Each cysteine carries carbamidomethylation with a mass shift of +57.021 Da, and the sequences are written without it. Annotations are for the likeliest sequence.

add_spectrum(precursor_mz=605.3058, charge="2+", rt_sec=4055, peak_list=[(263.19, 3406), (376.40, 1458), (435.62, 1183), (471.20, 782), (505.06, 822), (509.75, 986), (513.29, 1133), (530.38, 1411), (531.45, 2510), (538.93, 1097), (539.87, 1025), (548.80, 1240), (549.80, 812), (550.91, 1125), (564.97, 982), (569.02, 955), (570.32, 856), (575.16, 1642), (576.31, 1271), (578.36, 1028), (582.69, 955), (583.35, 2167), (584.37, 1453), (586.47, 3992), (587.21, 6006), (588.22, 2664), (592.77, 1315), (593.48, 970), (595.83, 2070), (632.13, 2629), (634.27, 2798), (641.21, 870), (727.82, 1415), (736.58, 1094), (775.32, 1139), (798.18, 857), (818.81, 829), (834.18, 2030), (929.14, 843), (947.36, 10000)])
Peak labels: 263.19 -> y2 or b2; 376.40 -> y3 or b3; 471.20 -> y4-H2O; 505.06 -> b4; 634.27 -> b5; 834.18 -> b7 or y7; 947.36 -> y8 or b8
Call: FDLEESLLPF
Conf.: 95%
Elemental formula: C58H84N10O18 | Calculated monoisotopic mass: 1208.5965 Da | Explained intensity: 30% | Bonds covered: 2 of 9 | Termini: one end was not made by the enzyme

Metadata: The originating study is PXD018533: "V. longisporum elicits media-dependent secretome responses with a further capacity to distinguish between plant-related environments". Sampled organism(s): Verticillium longisporum. Supernatant proteins precipitated with TCA/acetone, separated by 12% SDS-PAGE, lanes cut into ten slices, in-gel trypsin digestion; C18 PepMap nano-LC with LTQ Velos Pro MS/MS; Proteome Discoverer Sequest/Mascot search, spectral counting. Experimental condition: strain: Vl43; material: culture supernatant (exoproteome); medium: simulated xylem medium; time: 4 days in test medium after 4 days pre-culture. Enzyme used for proteolysis: trypsin. Data were collected with CID fragmentation on LTQ Orbitrap Velos. Low-resolution MS/MS; allow 0.5 m/z on fragment masses.